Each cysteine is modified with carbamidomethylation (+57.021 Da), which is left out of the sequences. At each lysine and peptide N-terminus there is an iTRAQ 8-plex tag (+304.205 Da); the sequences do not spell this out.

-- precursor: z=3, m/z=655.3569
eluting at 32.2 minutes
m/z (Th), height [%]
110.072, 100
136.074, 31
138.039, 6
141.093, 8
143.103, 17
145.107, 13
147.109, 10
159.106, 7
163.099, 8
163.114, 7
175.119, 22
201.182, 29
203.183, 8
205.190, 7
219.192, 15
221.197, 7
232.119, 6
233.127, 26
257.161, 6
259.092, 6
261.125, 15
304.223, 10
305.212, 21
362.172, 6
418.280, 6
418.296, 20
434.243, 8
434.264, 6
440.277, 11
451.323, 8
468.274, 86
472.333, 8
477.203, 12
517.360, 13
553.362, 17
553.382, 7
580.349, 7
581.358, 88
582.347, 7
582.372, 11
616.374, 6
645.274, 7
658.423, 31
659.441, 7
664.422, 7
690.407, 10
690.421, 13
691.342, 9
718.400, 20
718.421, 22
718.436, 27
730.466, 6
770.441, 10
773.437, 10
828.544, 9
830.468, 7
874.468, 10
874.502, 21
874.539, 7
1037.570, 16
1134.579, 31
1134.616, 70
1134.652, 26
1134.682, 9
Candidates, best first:
- EQEETSQVLTQVLR	85%
- another sequence or form	15%
Mods: only the fixed ones
Theoretical neutral mass: 1963.0529 Da
Error: -2.0 ppm
Share of listed intensity explained: 7%
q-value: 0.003
Order not shown by the fragments: Q2-E3, E4-Q7, V8-L9, T10-L13
Annotation:
y1	175.119
intact tag	305.212
b1	434.264
y5	616.374
b3	691.342
y7	828.544

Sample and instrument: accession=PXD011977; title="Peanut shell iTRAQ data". This one is from Arachis hypogaea. Conditions of this sample: run type: fraction series; material: shell; extract: high-pH reversed-phase peptide fraction; itraq channels: mixed treatment conditions. The proteins underwent trypsin digestion. Data were collected on TripleTOF 5600.